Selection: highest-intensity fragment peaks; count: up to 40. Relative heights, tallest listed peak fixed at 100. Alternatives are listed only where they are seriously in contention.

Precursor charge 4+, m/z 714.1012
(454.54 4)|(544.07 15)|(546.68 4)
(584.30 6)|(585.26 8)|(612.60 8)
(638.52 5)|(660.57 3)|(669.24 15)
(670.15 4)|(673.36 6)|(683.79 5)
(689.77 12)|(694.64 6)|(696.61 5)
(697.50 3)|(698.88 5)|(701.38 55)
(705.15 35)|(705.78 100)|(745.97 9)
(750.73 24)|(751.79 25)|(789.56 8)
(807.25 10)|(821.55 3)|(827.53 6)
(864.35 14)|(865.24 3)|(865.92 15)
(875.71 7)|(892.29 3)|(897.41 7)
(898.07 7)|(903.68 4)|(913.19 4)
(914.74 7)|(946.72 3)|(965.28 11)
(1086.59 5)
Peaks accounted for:
* 1086.59 = y9
* 544.07 = y9^2
* 864.35 = y14^2
* 914.74 = y15^2 +T
* 965.28 = y16^2 +T
* 689.77 = y17^3 +H
* 751.79 = y18^3 +W
* 585.26 = b5-17
* 750.73 = y12^2 or b12-18^2
* 807.25 = y13^2 or b13-18^2
Match: QMDNLWHTTNIYLHPTIHQYAEK, probability 99%
Modified residues: none
Molecular formula: C129H189N35O37S
Theoretical neutral mass: 2852.3704 Da
Explained intensity: 27%
Bonds covered: 6 of 22
Residues whose order the peaks leave open: Q1-L5, N10-H14, P15-K23

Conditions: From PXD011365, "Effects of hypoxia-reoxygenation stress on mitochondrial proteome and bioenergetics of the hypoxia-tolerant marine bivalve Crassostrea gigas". Taxonomy: Magallana gigas. Gill mitochondria isolated; total proteins separated by 1D PAGE and in-gel trypsin digested (LTQ Orbitrap Classic), or phosphoproteins enriched with Pro-Q Diamond, short 1D PAGE cleanup, in-gel digestion, StageTips; C18 nanoLC, data-dependent CID MS/MS on LTQ Orbitrap Velos. The sample: material: gill mitochondria. Peptides were produced with trypsin as the protease. Precursors were fragmented using CID. Low-resolution MS/MS; allow 0.5 m/z on fragment masses.